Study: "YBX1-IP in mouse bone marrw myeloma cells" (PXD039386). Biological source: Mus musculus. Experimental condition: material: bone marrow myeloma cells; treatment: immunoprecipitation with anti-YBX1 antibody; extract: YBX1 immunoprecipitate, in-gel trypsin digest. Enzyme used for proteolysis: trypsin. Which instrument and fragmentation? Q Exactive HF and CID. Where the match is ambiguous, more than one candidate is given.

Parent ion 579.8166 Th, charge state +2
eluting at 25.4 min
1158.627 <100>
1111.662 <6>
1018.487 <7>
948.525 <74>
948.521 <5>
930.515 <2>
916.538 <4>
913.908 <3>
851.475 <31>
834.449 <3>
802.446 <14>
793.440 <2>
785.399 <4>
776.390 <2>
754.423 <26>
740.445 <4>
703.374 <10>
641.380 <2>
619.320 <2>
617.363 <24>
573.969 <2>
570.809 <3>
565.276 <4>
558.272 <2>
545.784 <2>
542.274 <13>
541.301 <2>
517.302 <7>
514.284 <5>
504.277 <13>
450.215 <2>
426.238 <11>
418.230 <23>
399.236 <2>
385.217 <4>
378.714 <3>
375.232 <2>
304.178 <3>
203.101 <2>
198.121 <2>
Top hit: [Gln->pyro-Glu]-QVPPHIELSR (0.99)
Modified residues: cyclisation to pyroglutamate on the N-terminus
Molecular formula: C52H83N15O15
Calculated monoisotopic mass: 1157.6193 Da
Mass error: -0.6 ppm
Protein: PALM2-AKAP2 fusion protein (Pakap, O54931)
Species: Mus musculus
Annotation:
1158.627 <100> precursor
1111.662 <6> ?
1018.487 <7> ?
948.525 <74> y8
948.521 <5> ?
930.515 <2> y8-H2O
916.538 <4> ?
913.908 <3> ?
851.475 <31> y7
834.449 <3> y7-NH3
802.446 <14> ?
793.440 <2> ?
785.399 <4> ?
776.390 <2> ?
754.423 <26> y6
740.445 <4> ?
703.374 <10> ?
641.380 <2> ?
619.320 <2> ?
617.363 <24> y5
573.969 <2> ?
570.809 <3> precursor-H2O 2+
565.276 <4> ?
558.272 <2> ?
545.784 <2> ?
542.274 <13> b5
541.301 <2> ?
517.302 <7> ?
514.284 <5> ?
504.277 <13> y4
450.215 <2> ?
426.238 <11> y7 2+
418.230 <23> ?
399.236 <2> ?
385.217 <4> ?
378.714 <3> ?
375.232 <2> y3
304.178 <3> ?
203.101 <2> ?
198.121 <2> ?